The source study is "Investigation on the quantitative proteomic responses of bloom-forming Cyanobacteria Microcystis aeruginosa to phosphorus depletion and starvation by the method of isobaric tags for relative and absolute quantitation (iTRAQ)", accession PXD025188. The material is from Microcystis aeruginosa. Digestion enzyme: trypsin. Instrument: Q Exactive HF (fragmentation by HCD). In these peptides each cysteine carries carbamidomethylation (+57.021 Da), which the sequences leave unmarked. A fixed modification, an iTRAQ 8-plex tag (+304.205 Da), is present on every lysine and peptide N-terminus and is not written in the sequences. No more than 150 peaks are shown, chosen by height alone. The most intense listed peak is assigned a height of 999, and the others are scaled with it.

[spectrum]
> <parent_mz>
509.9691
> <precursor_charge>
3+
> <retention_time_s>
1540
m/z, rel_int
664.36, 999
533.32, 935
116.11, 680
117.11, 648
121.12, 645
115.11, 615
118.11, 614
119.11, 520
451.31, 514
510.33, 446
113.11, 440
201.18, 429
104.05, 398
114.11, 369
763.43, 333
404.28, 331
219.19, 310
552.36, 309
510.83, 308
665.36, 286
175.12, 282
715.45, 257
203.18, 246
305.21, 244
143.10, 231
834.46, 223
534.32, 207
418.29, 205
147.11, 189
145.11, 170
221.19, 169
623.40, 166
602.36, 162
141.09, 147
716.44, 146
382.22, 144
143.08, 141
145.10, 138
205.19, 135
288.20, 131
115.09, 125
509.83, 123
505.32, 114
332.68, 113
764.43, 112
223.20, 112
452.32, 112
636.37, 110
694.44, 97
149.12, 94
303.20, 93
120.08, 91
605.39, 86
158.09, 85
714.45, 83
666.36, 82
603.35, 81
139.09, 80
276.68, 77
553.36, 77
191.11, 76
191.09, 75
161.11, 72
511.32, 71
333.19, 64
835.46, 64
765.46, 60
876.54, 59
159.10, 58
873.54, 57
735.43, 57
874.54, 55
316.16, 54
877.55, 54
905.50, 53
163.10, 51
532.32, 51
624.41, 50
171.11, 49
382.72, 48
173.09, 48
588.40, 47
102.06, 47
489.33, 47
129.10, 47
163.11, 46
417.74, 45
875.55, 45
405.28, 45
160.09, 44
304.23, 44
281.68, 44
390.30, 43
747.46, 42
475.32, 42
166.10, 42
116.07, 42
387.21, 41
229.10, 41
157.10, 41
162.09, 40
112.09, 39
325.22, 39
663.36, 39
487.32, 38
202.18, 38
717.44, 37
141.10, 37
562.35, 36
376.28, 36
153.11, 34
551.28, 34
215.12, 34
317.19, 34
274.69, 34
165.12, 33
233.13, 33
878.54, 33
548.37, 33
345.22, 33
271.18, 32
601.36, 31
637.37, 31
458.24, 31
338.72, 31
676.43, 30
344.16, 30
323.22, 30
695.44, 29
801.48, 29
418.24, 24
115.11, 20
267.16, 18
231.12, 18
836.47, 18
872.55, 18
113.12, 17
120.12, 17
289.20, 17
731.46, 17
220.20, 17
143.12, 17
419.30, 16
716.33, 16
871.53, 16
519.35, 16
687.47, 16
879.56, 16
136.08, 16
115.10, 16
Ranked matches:
  VEMVAAATK | secure
PTMs: only the fixed ones
Elemental formula: C53[13C]14H118N16[15N]2O19S
Calculated mass: 1526.8952 Da
Share of listed intensity explained: 59%
Bond coverage: 8 of 8
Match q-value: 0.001
Neutral mass: 1526.885 Da
Stretches of unproven order: none
Peak identities:
imm. E: 102.06
imm. M: 104.05
tag reporter: 113.11
tag reporter: 113.12
tag reporter: 114.11
internal AA-CO: 115.09
tag reporter: 115.11
tag reporter: 115.11
tag reporter: 116.11
tag reporter: 117.11
tag reporter: 118.11
tag reporter: 119.11
tag reporter: 120.12
tag reporter: 121.12
internal AA: 143.08
internal VA: 171.11
internal AT: 173.09
y(2)^2: 276.68
y(3)-H2O^2: 303.20
intact tag: 305.21
y(4)-H2O^2: 338.72
a(1): 376.28
b(1): 404.28
b(1) M+1: 405.28
y(1): 451.31
y(1) M+1: 452.32
a(2): 505.32
b(2): 533.32
b(2) M+1: 534.32
y(2): 552.36
y(2) M+1: 553.36
y(3)-H2O: 605.39
y(3): 623.40
y(3) M+1: 624.41
a(3): 636.37
a(3) M+1: 637.37
b(3): 664.36
b(3) M+1: 665.36
b(3) M+2: 666.36
y(4)-H2O: 676.43
y(4): 694.44
y(4) M+1: 695.44
a(4): 735.43
y(5)-H2O: 747.46
b(4): 763.43
b(4) M+1: 764.43
b(5): 834.46
b(5) M+1: 835.46
b(5) M+2: 836.47
b(6): 905.50